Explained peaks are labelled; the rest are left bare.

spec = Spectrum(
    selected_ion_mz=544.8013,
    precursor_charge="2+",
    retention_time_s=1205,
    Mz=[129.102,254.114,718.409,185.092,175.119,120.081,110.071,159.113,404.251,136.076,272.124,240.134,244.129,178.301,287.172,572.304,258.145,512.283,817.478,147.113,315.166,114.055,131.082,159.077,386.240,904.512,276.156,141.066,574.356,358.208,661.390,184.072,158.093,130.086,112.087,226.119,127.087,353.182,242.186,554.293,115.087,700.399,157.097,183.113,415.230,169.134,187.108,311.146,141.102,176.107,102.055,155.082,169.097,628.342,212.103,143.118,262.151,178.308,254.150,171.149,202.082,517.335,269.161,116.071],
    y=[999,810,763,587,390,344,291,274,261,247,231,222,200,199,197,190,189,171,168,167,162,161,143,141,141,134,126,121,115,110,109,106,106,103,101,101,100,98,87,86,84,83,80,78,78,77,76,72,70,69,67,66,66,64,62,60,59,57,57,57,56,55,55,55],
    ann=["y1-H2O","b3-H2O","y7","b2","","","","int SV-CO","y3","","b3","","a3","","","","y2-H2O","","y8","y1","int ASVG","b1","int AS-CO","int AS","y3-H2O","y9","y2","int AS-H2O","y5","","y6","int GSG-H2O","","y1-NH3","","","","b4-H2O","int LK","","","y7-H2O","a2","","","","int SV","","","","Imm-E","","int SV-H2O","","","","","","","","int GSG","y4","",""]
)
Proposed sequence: (+42.01)-AASVGSGLKEK
Estimated probability: 0.99
PTMs: acetylation on the N-terminus
Chemical formula: C46H81N13O17
Calculated monoisotopic mass: 1087.5873 Da
Cleavages seen: 10 of 10
Measured neutral mass: 1087.588 Da

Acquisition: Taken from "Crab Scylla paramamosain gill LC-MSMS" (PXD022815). The sample was sourced from Scylla paramamosain. Digestion was done with trypsin. For these measurements the instrument was Orbitrap Fusion Lumos and fragmentation was done by HCD.